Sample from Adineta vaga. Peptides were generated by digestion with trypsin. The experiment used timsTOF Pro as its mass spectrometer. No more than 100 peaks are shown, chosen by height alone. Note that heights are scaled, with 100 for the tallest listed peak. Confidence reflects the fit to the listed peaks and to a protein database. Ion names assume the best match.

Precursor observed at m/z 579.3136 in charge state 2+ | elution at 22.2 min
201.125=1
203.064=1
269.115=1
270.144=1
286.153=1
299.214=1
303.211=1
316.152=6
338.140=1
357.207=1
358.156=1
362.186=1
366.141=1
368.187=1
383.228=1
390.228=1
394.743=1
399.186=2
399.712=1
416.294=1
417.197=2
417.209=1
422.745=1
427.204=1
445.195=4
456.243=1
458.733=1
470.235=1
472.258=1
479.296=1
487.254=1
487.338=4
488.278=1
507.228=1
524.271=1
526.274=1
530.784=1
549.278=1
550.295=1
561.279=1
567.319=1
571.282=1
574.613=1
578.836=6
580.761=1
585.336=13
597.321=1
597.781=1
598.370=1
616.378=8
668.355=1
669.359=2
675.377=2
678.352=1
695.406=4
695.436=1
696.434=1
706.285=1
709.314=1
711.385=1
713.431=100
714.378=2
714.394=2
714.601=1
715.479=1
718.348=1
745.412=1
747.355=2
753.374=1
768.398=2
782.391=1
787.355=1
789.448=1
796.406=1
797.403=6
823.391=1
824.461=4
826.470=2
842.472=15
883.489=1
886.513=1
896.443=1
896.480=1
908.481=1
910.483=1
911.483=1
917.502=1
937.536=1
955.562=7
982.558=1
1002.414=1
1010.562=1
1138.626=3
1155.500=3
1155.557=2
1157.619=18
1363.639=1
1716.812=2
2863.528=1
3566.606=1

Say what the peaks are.
303.211 y2+
416.294 y3+
487.338 y4+
616.378 y5+
713.431 y6+
842.472 y7+
955.562 y8+
203.064 b2+
316.152 b3+
445.195 b4+
598.370 y5-H2O+
824.461 y7-H2O+
937.536 y8-H2O+
417.197 a4+
1157.619 prec+

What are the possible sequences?
SDLEPEALRK (confidence 99%)

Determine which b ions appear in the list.
b2, b3 and b4.

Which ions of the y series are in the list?
y2, y3, y4, y5, y6, y7 and y8.

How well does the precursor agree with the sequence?
From the calculated m/z, 579.3117, an error of +3.3 ppm follows.

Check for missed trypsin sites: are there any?
Missed sites: 1, after R9.